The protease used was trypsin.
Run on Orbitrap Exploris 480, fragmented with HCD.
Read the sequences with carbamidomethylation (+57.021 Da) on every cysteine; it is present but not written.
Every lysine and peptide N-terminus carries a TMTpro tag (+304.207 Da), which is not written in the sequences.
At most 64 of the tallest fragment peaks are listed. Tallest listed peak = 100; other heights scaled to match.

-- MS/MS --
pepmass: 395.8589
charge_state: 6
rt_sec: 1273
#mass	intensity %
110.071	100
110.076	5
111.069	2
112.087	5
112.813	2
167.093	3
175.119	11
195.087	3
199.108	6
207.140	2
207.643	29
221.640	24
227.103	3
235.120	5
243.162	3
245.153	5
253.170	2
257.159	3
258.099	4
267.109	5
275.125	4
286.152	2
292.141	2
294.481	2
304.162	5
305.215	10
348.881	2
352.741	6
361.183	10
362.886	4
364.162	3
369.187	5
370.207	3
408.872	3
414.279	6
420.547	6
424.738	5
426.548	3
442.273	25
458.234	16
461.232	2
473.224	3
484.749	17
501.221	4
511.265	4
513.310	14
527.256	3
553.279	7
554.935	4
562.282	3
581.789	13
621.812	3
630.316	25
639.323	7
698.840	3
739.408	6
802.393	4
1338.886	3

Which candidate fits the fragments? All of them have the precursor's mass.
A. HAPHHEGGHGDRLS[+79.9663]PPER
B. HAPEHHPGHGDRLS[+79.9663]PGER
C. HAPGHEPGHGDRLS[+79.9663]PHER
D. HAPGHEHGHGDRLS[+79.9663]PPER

B. The matched b and y ions number 6 for A, 10 for B, 8 for C and 6 for D.

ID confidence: 0.99
What each peak is: 110.071: immonium H, 112.087: immonium R-17, 167.093: GH-28 internal, 175.119: y1, 195.087: GH internal, 199.108: PE-28 internal, 221.640: b1^2, 227.103: PE internal, 235.120: HP internal, 257.159: b2^2, 267.109: EH internal, 275.125: HH internal, 286.152: y2-18, 292.141: HPG internal, 304.162: y2, 305.215: intact tag, 361.183: y3, 364.162: PEH internal, 370.207: b4^2, 414.279: a1, 442.273: b1, 458.234: y4, 484.749: y9-98^2, 501.221: PEHH internal, 513.310: b2, 527.256: y5-98, 553.279: y10-98^2, 581.789: y11-98^2, 630.316: y12-98^2, 698.840: y13-98^2, 739.408: b4